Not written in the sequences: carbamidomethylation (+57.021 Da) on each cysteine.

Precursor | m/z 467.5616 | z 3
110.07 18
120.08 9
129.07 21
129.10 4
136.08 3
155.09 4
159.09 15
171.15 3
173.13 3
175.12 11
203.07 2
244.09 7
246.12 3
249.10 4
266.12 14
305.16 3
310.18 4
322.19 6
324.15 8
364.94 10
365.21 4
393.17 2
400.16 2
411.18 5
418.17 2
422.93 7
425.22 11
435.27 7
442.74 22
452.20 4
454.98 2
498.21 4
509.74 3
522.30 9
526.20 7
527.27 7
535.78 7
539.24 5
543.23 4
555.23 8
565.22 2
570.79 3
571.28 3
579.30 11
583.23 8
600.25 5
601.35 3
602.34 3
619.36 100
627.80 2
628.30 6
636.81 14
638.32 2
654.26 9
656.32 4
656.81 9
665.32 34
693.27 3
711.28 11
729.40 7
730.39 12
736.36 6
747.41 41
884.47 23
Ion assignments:
- y1+ +R, 175.12
- y2+ +F, 322.19
- y3+ +L, 435.27
- y4+ +S, 522.30
- y5+ +P, 619.36
- y5++, 310.18
- y6+ +Q, 747.41
- y7+ +H, 884.47
- y7++, 442.74
- y8++ +W, 535.78
- y9++ +S, 579.30
- y10++ +D, 636.81
- y11++ +G, 665.32
- b2+ +AG, 129.07
- b3+ +D, 244.09
- b6+ +SWH, 654.26
- y2-NH3+, 305.16
- y5-H2O+, 601.35
- y6-H2O+, 729.40
- y6-NH3+, 730.39
- y6-H2O++, 365.21
- y8-NH3++, 527.27
- y9-NH3++, 570.79
- y10-H2O++, 627.80
- y10-NH3++, 628.30
- y11-H2O++, 656.32
- y11-NH3++, 656.81
- internal DS, 203.07
- internal HQ, 266.12
- internal WH, 324.15
- internal SWH-H2O, 393.17
- internal SWH, 411.18
- internal WHQ, 452.20
- internal DSWH, 526.20
- internal SWHQ, 539.24
- imm. H, 110.07
- imm. F, 120.08
- imm. W, 159.09
Rank 1: AGDSWHQPSLFR, probability 0.99
Formula: C63H89N19O18 | Theoretical neutral mass: 1399.6633 Da | Error: -0.2 ppm | Intensity explained: 80% | Protein match: Vasculin-like protein 1 (GPBP1L1, Q9HC44) | Residues: 62-73 | Neutral mass: 1399.663 Da | Stretches of unproven order: none

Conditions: Organism: Homo sapiens. How were the ions fragmented? By HCD.